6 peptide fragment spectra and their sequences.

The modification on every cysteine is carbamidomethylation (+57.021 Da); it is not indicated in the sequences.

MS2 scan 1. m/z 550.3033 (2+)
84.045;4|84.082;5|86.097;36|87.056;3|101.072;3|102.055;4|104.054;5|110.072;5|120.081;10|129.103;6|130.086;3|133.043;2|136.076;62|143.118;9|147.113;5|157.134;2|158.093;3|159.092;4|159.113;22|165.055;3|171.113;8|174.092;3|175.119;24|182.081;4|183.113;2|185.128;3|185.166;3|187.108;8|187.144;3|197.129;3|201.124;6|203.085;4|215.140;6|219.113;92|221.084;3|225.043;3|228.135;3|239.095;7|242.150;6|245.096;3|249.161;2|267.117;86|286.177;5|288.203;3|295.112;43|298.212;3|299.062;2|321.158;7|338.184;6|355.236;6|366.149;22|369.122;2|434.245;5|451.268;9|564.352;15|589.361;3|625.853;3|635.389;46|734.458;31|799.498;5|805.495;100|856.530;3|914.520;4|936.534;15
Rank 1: YMAVALLYR
P(correct): 99%
Backbone bonds with an ion: 8 of 8 | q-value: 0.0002 | Protein match: Tubulin alpha chain (SMACR_04628, A0A8S9A4Y9) | Taxon: Sordaria macrospora | Precursor neutral mass: 1098.592 Da
Ions assigned: {"imm. L/I": 86.097, "imm. M": 104.054, "imm. Y": 136.076, "int AV-CO": 143.118, "int AL-CO": 157.134, "y1-NH3": 158.093, "int AV": 171.113, "y1": 175.119, "int AL": 185.128, "int MA": 203.085, "int AVA": 242.150, "a2": 267.117, "b2": 295.112, "int ALL": 298.212, "y2-NH3": 321.158, "y2": 338.184, "int AVAL": 355.236, "b3": 366.149, "y3-NH3": 434.245, "y3": 451.268, "y4": 564.352, "y5": 635.389, "y6": 734.458, "y7": 805.495, "y8": 936.534}

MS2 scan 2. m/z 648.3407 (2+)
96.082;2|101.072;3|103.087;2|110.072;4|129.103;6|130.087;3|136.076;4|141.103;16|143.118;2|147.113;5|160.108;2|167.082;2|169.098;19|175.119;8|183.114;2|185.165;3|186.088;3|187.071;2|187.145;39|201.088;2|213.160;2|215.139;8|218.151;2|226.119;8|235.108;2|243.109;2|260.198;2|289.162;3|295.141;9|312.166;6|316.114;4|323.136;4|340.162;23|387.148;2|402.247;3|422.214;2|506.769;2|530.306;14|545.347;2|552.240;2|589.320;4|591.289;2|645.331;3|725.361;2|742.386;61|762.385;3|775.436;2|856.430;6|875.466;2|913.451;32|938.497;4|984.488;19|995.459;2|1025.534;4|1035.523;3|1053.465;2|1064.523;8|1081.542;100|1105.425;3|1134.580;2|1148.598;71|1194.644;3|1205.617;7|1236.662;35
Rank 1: TLPAGNPDQLNR
P(correct): 99%
Backbone bonds with an ion: 10 of 11 | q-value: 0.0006 | Protein match: dihydroxy-acid dehydratase (SMACR_02039, A0A8S8ZSF6) | Taxon: Sordaria macrospora | Precursor neutral mass: 1294.667 Da
Ions assigned: {"imm. Q": 101.072, "int PA-CO": 141.103, "int PA": 169.098, "y1": 175.119, "a2": 187.145, "b2": 215.139, "int PAG": 226.119, "int AGN": 243.109, "y2": 289.162, "int PAGN": 340.162, "y3": 402.247, "y4": 530.306, "int PAGNPD": 552.240, "y5": 645.331, "y6-NH3": 725.361, "y6": 742.386, "y7": 856.430, "y8": 913.451, "y9": 984.488, "y10-NH3": 1064.523, "y10": 1081.542}

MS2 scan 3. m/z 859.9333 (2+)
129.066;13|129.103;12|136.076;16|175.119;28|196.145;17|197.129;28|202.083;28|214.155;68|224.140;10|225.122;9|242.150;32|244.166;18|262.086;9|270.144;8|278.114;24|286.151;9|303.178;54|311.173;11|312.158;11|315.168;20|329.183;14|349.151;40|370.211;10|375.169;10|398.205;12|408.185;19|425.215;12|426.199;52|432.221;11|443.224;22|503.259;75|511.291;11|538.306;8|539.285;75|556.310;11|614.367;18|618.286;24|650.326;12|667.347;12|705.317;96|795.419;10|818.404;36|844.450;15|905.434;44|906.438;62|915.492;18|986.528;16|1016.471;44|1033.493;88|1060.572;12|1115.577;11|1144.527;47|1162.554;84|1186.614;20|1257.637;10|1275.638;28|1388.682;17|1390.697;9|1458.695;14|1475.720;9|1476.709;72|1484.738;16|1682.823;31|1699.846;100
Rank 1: YNALAAEAAATSAQAAPK
P(correct): 90%
Backbone bonds with an ion: 9 of 17 | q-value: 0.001 | Protein match: AMP deaminase (SMACR_00470, A0A8S8ZX47) | Taxon: Sordaria macrospora | Precursor neutral mass: 1717.852 Da
Ions assigned: {"y1-H2O": 129.103, "imm. Y": 136.076, "y2": 244.166, "b2": 278.114, "b3": 349.151, "y9": 844.450, "y10": 915.492, "y11": 986.528, "y12": 1115.577, "y13": 1186.614, "y14": 1257.637, "b16-NH3": 1458.695, "b16": 1475.720}

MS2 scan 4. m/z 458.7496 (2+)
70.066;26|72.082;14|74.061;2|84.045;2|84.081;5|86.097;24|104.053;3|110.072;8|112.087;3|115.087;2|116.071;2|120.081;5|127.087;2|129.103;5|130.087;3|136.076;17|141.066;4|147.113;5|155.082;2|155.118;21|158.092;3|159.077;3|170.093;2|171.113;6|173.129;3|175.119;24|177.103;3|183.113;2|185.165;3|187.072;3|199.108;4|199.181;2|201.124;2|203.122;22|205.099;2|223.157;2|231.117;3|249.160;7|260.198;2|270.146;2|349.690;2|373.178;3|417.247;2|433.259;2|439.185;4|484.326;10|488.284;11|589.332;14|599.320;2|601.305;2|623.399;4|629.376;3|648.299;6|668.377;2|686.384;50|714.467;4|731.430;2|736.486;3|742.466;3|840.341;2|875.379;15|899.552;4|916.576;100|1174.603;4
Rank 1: VMPTAIER
P(correct): 98%
Backbone bonds with an ion: 5 of 7 | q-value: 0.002 | Protein match: CN hydrolase domain-containing protein (SMACR_04139, A0A8S8ZP07) | Taxon: Sordaria macrospora | Precursor neutral mass: 915.485 Da
Ions assigned: {"imm. P": 70.066, "imm. V": 72.082, "imm. T": 74.061, "imm. E-H2O": 84.045, "imm. L/I": 86.097, "imm. M": 104.053, "imm. R-NH3": 112.087, "y1-NH3": 158.092, "y1": 175.119, "a2": 203.122, "b2": 231.117, "int PTA": 270.146, "y3": 417.247, "y4": 488.284, "y5": 589.332, "y6-H2O": 668.377, "y6": 686.384}

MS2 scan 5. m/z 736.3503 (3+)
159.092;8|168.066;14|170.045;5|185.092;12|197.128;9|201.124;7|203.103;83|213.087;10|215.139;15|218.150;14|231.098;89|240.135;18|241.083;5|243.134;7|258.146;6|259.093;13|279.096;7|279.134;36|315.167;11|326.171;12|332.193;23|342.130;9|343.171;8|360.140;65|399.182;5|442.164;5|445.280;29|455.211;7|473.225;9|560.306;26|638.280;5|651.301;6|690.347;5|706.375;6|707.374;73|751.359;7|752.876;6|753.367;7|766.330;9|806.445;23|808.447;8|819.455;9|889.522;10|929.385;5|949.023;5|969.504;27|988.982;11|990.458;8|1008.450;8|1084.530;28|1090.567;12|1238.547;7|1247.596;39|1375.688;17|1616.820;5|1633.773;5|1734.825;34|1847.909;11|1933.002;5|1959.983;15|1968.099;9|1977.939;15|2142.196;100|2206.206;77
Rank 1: TEEITEEKYDYVFDLNAK
P(correct): 99%
Backbone bonds with an ion: 15 of 17 | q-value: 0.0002 | Protein match: Putative tetrahydroxynaphthalene reductase (teh, A7DWM4) | Taxon: Sordaria macrospora | Precursor neutral mass: 2206.029 Da
Ions assigned: {"int IT-H2O": 197.128, "y2-NH3": 201.124, "a2": 203.103, "b2-H2O": 213.087, "int IT": 215.139, "y2": 218.150, "b2": 231.098, "int EK-H2O": 240.135, "int EE-H2O": 241.083, "int EI": 243.134, "int EK": 258.146, "int EE": 259.093, "int YD": 279.096, "y3-NH3": 315.167, "y3": 332.193, "b3-H2O": 342.130, "b3": 360.140, "int YDY": 442.164, "y4": 445.280, "b4-H2O": 455.211, "b4": 473.225, "y5": 560.306, "y6-NH3": 690.347, "y6": 707.374, "y12²⁺": 752.876, "y7": 806.445, "y8": 969.504, "y16²⁺": 988.982, "y9": 1084.530, "b10": 1238.547, "y10": 1247.596, "y11": 1375.688, "y13": 1633.773, "y14": 1734.825, "y15": 1847.909}

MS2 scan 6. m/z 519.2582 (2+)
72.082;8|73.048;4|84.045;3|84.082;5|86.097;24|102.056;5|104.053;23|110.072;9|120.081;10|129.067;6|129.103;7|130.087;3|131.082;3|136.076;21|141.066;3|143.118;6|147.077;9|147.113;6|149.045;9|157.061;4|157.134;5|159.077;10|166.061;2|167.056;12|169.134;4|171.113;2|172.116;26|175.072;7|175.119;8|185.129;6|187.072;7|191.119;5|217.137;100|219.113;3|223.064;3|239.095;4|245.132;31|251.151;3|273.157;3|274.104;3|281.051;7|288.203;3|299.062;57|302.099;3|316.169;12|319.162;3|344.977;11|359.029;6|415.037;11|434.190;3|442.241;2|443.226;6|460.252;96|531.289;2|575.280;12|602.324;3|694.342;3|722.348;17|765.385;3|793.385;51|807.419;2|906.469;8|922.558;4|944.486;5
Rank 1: MLAFDPTSR
P(correct): 99%
Backbone bonds with an ion: 6 of 8 | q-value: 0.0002 | Protein match: Mitogen-activated protein kinase (mak1, A0A8S8ZXR9) | Taxon: Sordaria macrospora | Precursor neutral mass: 1036.502 Da
Ions assigned: {"imm. L/I": 86.097, "imm. M": 104.053, "imm. F": 120.081, "int LA-CO": 157.134, "y1": 175.119, "int LA": 185.129, "int AF-CO": 191.119, "a2": 217.137, "int AF": 219.113, "b2": 245.132, "b3": 316.169, "y4-H2O": 442.241, "y4-NH3": 443.226, "y4": 460.252, "y5": 575.280, "y6": 722.348, "y7": 793.385, "y8": 906.469}

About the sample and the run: Species: Sordaria macrospora. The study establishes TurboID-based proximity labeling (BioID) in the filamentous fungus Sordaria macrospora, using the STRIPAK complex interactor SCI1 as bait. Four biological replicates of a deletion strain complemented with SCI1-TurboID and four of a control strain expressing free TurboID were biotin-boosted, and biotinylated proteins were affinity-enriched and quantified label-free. The sample was digested using trypsin. Source instrument: Q Exactive HF. Fragment peaks have been charge-reduced to 1+ wherever their charge could be determined.